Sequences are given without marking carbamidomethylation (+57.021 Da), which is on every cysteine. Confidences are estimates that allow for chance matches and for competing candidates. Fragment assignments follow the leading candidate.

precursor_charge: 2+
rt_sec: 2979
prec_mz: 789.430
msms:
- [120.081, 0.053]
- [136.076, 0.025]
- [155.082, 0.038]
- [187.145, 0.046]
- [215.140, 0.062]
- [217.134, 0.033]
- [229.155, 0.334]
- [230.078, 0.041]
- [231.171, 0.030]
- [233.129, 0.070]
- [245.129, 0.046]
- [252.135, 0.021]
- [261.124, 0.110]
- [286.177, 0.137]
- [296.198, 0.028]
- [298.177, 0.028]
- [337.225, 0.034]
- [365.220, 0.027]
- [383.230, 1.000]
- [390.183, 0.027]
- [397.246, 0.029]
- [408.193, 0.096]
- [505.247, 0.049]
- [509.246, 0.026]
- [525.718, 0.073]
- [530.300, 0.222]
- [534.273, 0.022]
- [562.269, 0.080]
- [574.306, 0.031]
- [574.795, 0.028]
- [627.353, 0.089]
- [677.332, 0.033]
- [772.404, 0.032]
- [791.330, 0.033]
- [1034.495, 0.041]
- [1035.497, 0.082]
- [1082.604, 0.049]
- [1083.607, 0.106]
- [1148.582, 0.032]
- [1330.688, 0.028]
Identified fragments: imm F = 120.081 | b2 = 230.078 | y2 = 231.171 | b9 = 1034.495 | b12-NH3 = 1330.688
ID: DNVKTFNTNIVTLV
Confidence: tentative, 60%

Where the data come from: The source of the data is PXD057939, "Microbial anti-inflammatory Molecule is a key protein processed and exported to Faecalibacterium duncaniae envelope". The sample comes from Faecalibacterium duncaniae. Conditions of this sample: strain: A2-165; medium: BHIS-GAC (brain heart infusion, yeast extract, glucose, acetate, cysteine); material: culture supernatant; extract: Oasis HLB solid-phase extraction, 10 kDa filtrate (peptides); time: 25 h (late stationary phase). The peptides were analyzed without enzymatic digestion. The instrument in this experiment was Orbitrap Fusion Lumos; ions were fragmented by HCD.